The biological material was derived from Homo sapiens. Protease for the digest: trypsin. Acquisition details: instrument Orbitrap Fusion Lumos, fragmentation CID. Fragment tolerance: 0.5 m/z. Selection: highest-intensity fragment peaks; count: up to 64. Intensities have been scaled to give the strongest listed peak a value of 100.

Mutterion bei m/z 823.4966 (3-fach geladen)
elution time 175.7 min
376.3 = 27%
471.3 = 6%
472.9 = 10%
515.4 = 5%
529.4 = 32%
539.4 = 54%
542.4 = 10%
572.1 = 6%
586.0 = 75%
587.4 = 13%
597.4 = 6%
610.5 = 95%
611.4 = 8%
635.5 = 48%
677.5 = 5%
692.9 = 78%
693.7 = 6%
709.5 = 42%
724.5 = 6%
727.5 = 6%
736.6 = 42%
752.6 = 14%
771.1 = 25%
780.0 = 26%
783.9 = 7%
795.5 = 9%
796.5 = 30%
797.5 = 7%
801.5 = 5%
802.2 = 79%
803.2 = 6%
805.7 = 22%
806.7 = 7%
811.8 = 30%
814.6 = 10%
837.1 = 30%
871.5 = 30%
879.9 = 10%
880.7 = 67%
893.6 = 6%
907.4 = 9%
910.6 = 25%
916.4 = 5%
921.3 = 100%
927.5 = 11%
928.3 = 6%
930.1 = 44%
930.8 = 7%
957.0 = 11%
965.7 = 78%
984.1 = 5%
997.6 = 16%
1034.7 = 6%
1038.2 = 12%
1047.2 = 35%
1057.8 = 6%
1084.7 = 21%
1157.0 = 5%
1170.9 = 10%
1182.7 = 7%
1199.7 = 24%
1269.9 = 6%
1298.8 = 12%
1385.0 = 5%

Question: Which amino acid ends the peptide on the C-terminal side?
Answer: K, that is, lysine.

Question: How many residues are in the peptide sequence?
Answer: The peptide has 16 residues.

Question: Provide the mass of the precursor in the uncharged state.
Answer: Neutral mass = 3 × (m/z − 1.00728) = 2467.468 Da.

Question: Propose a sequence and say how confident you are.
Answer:
1. (tmt)-K(tmt)PLFIIVDSSNSVAYK(tmt) - 0.99

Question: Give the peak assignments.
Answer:
  376.3 y1
  472.9 b4^2
  529.4 b5^2
  539.4 y2
  586.0 b6^2
  587.4 b1
  610.5 y3
  611.4 y3 13C
  635.5 b7^2
  692.9 b8^2
  709.5 y4
  727.5 b9-H2O^2
  736.6 b9^2
  771.1 b10-H2O^2
  780.0 b10^2
  796.5 y5
  880.7 b12^2
  910.6 y6
  921.3 b13-H2O^2
  930.1 b13^2
  957.0 b14-H2O^2 or b14-NH3^2
  965.7 b14^2
  997.6 y7
  1038.2 b15-H2O^2
  1047.2 b15^2
  1057.8 b5
  1084.7 y8
  1170.9 b6
  1182.7 y9-NH3
  1199.7 y9
  1269.9 b7
  1298.8 y10
  1385.0 b8

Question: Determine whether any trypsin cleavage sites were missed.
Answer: It has none.

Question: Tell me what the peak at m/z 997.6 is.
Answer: The peak at m/z 997.6 is assigned to y7, which represents the last 7 residues (SNSVAYK), charge 1+.